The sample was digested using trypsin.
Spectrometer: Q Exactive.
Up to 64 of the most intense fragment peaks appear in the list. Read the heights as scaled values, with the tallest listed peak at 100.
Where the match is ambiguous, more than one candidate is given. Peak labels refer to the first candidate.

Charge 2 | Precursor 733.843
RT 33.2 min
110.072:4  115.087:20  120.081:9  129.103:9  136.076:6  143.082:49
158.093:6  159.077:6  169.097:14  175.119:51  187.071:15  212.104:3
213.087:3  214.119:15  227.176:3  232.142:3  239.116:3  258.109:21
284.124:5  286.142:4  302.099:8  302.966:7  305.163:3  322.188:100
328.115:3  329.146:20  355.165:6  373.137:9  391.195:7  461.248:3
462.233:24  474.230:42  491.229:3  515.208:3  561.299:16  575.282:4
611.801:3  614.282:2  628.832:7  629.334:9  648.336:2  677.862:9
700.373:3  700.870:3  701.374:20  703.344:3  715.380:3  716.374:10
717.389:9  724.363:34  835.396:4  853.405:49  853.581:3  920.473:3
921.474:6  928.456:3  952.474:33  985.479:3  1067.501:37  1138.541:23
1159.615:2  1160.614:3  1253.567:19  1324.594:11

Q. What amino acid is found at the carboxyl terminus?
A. Residue: arginine (R).

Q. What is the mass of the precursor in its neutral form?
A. Take the m/z, subtract 1.00728, multiply what remains by 2, and you get 1465.671 Da.

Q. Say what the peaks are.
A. 115.087 a2, 136.076 Y immonium, 143.082 b2, 158.093 y1-NH3, 159.077 int(AD-CO), 175.119 y1, 187.071 int(AD), 214.119 b3, 258.109 int(AAD), 286.142 int(ADV), 302.099 int(DAD), 329.146 b4, 373.137 int(ADAD), 391.195 y3, 462.233 y4, 515.208 b6, 561.299 y5, 614.282 b7, 724.363 y6, 835.396 y7-H2O, 853.405 y7, 952.474 y8, 1067.501 y9, 1138.541 y10, 1253.567 y11, 1324.594 y12

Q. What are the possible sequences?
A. AAADADVEYVATDR
Confidence: 0.99